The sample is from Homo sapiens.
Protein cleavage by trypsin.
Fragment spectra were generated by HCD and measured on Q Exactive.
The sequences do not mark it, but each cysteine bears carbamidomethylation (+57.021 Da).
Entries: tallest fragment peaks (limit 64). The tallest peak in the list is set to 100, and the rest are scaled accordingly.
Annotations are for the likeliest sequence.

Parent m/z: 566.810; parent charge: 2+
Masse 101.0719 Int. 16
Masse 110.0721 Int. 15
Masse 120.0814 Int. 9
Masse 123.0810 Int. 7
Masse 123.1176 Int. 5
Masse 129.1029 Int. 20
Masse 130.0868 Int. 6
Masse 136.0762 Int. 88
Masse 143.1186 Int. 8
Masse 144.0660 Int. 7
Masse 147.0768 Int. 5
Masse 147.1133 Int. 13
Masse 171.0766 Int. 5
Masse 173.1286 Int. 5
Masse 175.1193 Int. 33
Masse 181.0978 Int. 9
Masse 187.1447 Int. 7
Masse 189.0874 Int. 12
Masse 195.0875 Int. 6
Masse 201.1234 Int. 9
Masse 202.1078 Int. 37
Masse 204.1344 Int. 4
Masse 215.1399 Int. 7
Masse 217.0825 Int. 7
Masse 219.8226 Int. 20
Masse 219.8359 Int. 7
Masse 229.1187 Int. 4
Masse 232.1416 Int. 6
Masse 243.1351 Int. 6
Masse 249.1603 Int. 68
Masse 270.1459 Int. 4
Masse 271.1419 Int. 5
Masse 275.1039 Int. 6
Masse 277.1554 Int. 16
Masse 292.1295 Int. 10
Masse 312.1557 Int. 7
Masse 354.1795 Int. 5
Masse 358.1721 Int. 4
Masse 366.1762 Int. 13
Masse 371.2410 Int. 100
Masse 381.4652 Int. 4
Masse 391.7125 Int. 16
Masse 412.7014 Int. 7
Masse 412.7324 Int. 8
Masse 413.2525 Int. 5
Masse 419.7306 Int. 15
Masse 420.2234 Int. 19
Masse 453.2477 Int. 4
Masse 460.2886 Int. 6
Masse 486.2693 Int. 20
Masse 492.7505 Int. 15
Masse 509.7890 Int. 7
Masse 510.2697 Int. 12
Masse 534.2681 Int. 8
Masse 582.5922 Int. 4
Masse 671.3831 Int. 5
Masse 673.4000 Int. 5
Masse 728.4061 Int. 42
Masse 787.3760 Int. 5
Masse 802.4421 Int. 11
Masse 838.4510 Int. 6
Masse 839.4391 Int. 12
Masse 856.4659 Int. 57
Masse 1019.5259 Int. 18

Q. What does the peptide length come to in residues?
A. Number of residues: 8.

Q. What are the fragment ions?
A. {"y(1)": 175.12, "y(3)": 371.24, "y(4)": 486.27, "y(5)": 728.41, "y(6)": 856.47, "y(7)": 1019.53, "y(7)^2": 510.27, "b(2)": 277.16, "y(6)-H2O": 838.45, "y(6)-NH3": 839.44, "y(6)-H2O^2": 419.73, "y(6)-NH3^2": 420.22, "a(2)": 249.16, "YQ internal": 292.13, "DPV internal": 312.16, "K(gg)D internal": 358.17, "YQK(gg) internal": 534.27, "immonium Q": 101.07, "immonium Y": 136.08}

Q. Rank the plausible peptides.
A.
1. IYQK(gg)DPVR 99%

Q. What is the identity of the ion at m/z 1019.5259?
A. Ion: y(7). m/z: 1019.5259. Corresponds to the last 7 residues (YQKDPVR), charge 1+.

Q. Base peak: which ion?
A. That's y(3) at m/z 371.2410, in other words the last 3 residues (PVR), charge 1+.

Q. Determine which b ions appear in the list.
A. b2.

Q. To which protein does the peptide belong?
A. Selenocysteine insertion sequence-binding protein 2-like (SECISBP2L, Q93073), residues 704 to 711.